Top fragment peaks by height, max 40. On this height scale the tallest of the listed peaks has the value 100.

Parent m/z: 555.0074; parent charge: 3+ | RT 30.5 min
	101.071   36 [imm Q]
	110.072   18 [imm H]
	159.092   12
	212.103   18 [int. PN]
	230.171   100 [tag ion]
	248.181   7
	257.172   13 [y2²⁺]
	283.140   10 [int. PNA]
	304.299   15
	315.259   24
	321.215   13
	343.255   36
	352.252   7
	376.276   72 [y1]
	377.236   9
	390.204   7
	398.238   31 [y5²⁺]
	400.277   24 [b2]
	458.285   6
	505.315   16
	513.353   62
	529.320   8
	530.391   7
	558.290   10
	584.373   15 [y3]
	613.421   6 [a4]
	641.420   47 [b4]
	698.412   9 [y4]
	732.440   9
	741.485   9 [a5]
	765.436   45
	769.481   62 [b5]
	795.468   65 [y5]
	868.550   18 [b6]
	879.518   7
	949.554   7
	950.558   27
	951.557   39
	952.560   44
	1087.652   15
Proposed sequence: [TMT6plex]-GLLQQVPNAHK[TMT6plex] (98%)
Mods: a TMT 6/10/11-plex tag on the N-terminus and a TMT 6/10/11-plex tag on K11; Theoretical neutral mass: 1661.9983 Da; Precursor error: +1.3 ppm; Intensity explained: 56%; Measured neutral mass: 1662.000 Da

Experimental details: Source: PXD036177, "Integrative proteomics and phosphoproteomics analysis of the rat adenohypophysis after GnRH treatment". The material is from Rattus norvegicus. Conditions of this sample: material: adenohypophysis; multiplexed conditions: negative control and GnRH (gonadorelin) treated. Digestion of the proteins employed trypsin. Spectra were recorded on Q Exactive HF using HCD fragmentation.